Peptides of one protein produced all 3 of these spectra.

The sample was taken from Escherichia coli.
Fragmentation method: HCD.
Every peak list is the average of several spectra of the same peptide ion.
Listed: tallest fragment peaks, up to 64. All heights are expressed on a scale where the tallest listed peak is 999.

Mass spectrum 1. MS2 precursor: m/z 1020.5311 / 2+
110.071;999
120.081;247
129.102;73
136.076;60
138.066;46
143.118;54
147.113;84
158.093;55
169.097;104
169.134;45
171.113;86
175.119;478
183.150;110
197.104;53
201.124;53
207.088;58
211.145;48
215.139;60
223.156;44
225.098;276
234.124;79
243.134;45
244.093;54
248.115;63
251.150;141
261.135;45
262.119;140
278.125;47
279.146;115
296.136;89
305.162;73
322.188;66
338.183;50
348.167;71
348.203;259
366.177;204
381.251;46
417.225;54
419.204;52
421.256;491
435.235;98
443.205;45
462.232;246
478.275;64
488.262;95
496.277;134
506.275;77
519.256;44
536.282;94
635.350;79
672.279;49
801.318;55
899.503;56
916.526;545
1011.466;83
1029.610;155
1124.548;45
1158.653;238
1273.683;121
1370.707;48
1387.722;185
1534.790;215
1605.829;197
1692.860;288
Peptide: PLHSAFNDEIPAIVDVFR
Confidence in the match: 99%
Peak annotations:
immonium H	110.071
immonium F	120.081
y1-NH3	158.093
internal PA	169.097
y1	175.119
a2	183.150
internal HS-CO	197.104
internal HS-H2O	207.088
b2	211.145
internal EI-CO	215.139
internal LH-CO	223.156
internal HS	225.098
internal FN-CO	234.124
internal EI	243.134
internal LH	251.150
internal FN	262.119
internal HSA-H2O	278.125
internal HSA	296.136
y2-NH3	305.162
y2	322.188
internal LHS	338.183
b3	348.203
internal PAIV	381.251
b4-H2O	417.225
y3	421.256
b4	435.235
internal HSAF	443.205
a5	478.275
b5-H2O	488.262
internal PAIVD	496.277
b5	506.275
y4-NH3	519.256
y4	536.282
y5	635.350
y8-NH3	899.503
y8	916.526
y9	1029.610
b10	1124.548
y10	1158.653
y11	1273.683
y12-NH3	1370.707
y12	1387.722
y13	1534.790
y14	1605.829
y15	1692.860

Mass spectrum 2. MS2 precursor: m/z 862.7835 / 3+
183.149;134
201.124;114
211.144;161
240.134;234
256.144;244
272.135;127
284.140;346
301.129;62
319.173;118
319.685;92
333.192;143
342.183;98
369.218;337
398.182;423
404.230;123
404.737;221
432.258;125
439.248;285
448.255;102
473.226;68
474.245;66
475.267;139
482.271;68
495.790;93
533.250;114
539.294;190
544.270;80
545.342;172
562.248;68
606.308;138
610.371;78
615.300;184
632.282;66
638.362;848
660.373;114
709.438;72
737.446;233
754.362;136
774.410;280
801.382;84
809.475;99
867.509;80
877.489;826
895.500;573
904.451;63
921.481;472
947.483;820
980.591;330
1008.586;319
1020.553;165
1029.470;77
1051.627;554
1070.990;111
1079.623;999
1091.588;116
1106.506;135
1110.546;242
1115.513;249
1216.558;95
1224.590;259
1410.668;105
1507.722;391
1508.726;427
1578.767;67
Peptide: RDPLGVVASIAPWNYPLMMAAWK
Confidence in the match: 99%
Peak annotations:
internal PL-CO	183.149
internal SI	201.124
internal PL	211.144
internal PW-CO	256.144
b2	272.135
internal PW	284.140
internal WN	301.129
b6 2+	319.685
y2	333.192
internal PLM	342.183
b7 2+	369.218
internal PWN	398.182
y3	404.230
b8 2+	404.737
b9-H2O 2+	439.248
b9 2+	448.255
internal PLMM	473.226
y8 2+	474.245
y4	475.267
b4	482.271
b10-H2O 2+	495.790
b5	539.294
internal PLMMA	544.270
y5	606.308
a6	610.371
internal PLMMAA	615.300
b6	638.362
y12 2+	754.362
a9	867.509
b9-H2O	877.489
b9	895.500
y8	947.483
a10	980.591
b10	1008.586
a11	1051.627
b11	1079.623
y9	1110.546
y10	1224.590
y11	1410.668
y12	1507.722
y12 13C	1508.726
y13	1578.767

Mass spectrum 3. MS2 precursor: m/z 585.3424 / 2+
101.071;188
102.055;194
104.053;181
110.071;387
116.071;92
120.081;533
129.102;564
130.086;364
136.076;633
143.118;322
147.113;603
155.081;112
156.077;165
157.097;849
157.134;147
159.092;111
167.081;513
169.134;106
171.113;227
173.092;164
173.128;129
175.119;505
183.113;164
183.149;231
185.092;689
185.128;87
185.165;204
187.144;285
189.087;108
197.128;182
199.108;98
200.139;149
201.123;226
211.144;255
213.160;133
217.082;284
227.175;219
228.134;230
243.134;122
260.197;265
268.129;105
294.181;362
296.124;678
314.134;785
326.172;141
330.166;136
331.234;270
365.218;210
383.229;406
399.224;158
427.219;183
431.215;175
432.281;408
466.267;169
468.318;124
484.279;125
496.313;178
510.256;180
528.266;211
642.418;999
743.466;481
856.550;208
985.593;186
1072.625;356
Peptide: PSEITPLTALK
Confidence in the match: 99%
Peak annotations:
immonium E	102.055
y1-H2O	129.102
y1-NH3	130.086
y1	147.113
internal TA-H2O	155.081
a2	157.097
internal AL-CO	157.134
b2-H2O	167.081
internal TP-CO	171.113
internal TA	173.092
internal PL-CO	183.149
b2	185.092
internal AL	185.128
internal SE-CO	189.087
internal TP	199.108
internal PL	211.144
internal SE	217.082
internal EI	243.134
y2	260.197
b3-H2O	296.124
b3	314.134
internal SEI	330.166
y3	331.234
internal PLTA	383.229
a4	399.224
b4	427.219
internal SEIT	431.215
y4	432.281
internal PLTAL	496.313
b5-H2O	510.256
b5	528.266
y6	642.418
y7	743.466
y8	856.550
y9	985.593
y10	1072.625

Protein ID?
Gamma-aminobutyraldehyde dehydrogenase (patD, P77674).

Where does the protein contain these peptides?
PLHSAFNDEIPAIVDVFR (92-109), RDPLGVVASIAPWNYPLMMAAWK (136-158), PSEITPLTALK (173-183).

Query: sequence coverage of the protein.
That is 52 of 474 residues, so 11%.